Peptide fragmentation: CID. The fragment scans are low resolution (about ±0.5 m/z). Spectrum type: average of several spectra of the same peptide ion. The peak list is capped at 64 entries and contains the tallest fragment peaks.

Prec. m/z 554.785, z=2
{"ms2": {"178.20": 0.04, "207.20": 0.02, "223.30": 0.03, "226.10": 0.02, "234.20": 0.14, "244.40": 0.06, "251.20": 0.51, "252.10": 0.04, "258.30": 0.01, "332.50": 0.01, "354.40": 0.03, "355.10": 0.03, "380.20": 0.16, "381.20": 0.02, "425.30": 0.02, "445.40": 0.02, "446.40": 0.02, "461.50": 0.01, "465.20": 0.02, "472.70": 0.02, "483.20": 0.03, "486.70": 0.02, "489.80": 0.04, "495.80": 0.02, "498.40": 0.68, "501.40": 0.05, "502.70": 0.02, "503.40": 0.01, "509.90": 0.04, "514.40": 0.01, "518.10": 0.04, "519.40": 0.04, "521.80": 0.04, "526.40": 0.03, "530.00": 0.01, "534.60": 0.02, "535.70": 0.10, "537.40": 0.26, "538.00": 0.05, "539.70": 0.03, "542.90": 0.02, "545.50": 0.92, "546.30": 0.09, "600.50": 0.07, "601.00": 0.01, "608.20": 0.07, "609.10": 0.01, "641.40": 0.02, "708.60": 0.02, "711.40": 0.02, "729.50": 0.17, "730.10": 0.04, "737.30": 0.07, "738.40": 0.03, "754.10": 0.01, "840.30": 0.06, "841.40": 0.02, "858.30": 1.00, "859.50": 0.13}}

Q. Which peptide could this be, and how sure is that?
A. IHEEVEQPK
How sure: 99%
Close rivals: none close

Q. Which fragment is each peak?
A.
244.40 → y2
501.40 → y4
600.50 → y5
729.50 → y6
858.30 → y7
498.40 → y8^2+
251.20 → b2
380.20 → b3
608.20 → b5
737.30 → b6
354.40 → y3-H2O
483.20 → y4-H2O
234.20 → b2-NH3
223.30 → a2
545.50 → prec-H2O^2+
381.20 → b3 iso1
609.10 → b5 iso1
738.40 → b6 iso1

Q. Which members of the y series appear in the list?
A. y2, y4, y5, y6, y7 and y8.